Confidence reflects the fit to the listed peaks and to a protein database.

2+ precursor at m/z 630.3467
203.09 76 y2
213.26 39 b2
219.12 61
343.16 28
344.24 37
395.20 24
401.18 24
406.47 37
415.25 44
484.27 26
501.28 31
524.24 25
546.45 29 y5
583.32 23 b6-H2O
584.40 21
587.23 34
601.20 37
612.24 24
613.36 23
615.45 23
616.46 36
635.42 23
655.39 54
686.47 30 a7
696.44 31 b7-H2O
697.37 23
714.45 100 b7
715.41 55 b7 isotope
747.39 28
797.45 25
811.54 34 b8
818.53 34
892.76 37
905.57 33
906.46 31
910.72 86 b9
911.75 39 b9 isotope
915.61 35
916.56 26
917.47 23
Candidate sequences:
- VLGSEDLPVFAL, secure, 99%
Mods: none
Elemental formula: C59H94N12O18
Precursor mass error: -1.6 ppm
Cleavages seen: 5 of 11
Termini: one end was not made by the enzyme
Order taken from the database: V1-L2, G3-L7, A11-L12

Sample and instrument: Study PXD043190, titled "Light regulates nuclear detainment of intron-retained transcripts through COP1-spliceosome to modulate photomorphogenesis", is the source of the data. Organism(s): Arabidopsis thaliana. Experimental condition: genotype: DCS4 overexpression (Flag tag); treatment: immunoprecipitation bait DCS4 (Flag tag). Protein cleavage by trypsin. The peptide ions were fragmented by HCD; the mass spectrometer was Orbitrap Fusion. The fragment scans are low resolution (about ±0.5 m/z).